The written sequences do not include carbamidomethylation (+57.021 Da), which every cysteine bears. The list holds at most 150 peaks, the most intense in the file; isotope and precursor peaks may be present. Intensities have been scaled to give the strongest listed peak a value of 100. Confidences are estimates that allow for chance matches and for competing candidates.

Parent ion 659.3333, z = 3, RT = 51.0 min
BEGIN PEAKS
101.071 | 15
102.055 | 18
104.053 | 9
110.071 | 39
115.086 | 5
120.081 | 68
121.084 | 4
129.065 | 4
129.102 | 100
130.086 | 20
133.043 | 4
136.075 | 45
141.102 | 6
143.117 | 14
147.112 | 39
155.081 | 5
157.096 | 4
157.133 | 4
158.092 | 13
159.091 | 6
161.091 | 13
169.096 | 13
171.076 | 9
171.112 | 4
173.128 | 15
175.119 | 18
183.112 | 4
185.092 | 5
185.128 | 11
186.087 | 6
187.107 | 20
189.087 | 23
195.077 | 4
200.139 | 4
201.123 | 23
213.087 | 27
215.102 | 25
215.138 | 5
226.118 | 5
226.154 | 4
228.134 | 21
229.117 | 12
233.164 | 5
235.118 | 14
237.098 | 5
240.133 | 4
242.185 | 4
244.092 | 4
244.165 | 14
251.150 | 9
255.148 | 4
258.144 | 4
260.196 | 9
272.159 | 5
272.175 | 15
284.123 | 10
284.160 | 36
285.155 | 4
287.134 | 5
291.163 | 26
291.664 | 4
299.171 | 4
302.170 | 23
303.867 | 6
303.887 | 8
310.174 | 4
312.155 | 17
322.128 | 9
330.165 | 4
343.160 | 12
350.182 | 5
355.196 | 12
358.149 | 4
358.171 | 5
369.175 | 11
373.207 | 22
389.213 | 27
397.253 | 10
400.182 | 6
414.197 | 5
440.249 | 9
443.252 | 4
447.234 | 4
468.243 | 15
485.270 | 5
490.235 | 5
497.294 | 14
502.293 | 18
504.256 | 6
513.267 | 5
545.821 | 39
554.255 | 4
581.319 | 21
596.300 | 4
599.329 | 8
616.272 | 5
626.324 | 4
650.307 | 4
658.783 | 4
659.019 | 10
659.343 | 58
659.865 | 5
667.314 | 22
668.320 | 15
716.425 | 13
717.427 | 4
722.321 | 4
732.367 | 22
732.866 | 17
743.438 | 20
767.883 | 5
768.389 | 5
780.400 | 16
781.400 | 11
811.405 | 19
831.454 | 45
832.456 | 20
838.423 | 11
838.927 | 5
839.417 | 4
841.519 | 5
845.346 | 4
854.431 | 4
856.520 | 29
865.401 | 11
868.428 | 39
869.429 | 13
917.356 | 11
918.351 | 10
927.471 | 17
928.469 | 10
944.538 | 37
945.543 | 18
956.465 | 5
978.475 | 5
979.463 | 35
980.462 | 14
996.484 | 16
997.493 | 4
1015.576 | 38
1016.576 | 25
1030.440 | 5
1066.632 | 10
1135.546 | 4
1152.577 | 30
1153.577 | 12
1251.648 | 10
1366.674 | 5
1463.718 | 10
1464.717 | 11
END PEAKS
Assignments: imm. Q = 101.071; imm. H = 110.071; y(1)-H2O = 129.102; y(1)-NH3 = 130.086; y(1) = 147.112; imm. W = 159.091; a(2) = 187.107; b(2) = 215.102; y(2)-H2O = 242.185; y(2) = 260.196; int. APD = 284.123; int. GVQ = 285.155; int. INA = 299.171; b(3)-H2O = 310.174; int. PDV = 312.155; int. DIN = 343.160; int. PDVG = 369.175; y(3) = 397.253; int. DINA = 414.197; int. PDVGV = 468.243; a(5) = 485.270; y(8)-NH3²⁺ = 490.235; b(5) = 513.267; y(4)-H2O = 581.319; int. PDVGVQ = 596.300; y(4) = 599.329; y(11)²⁺ = 626.324; y(13)²⁺ = 732.367; y(13)²⁺ isotope = 732.866; y(14)²⁺ = 767.883; y(14)²⁺ isotope = 768.389; y(6) = 811.405; y(7) = 868.428; y(7) isotope = 869.429; y(8)-H2O = 978.475; y(8)-NH3 = 979.463; y(8)-NH3 isotope = 980.462; y(8) = 996.484; y(8) isotope = 997.493; y(10)-NH3 = 1135.546; y(10) = 1152.577; y(10) isotope = 1153.577; y(11) = 1251.648; y(12) = 1366.674; y(13) = 1463.718; y(13) isotope = 1464.717
Shortlist:
#1 VDINAPDVGVQGPDW[Oxidation]HLK, strong, 90%
Modifications: oxidation on W15; Calculated mass: 1974.9799 Da; Error: -0.9 ppm; Share of listed intensity explained: 35%; Bond coverage: 13 of 17; From protein: Neuroblast differentiation-associated protein AHNAK (AHNAK, Q09666); Location: 2620-2637; Protein's organism: Homo sapiens; Neutral mass: 1974.978 Da; Stretches of unproven order: V1-D2, I3-N4, G9-V10, P13-D14

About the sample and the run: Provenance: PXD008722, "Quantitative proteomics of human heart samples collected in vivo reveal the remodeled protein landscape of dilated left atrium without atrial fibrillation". The sample originates from Homo sapiens. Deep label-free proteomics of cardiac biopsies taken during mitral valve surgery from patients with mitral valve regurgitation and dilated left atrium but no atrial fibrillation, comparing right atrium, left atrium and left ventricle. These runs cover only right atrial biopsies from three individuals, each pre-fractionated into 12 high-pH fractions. Digestion was done with trypsin. Fragmentation was carried out by HCD, with Q Exactive as the instrument.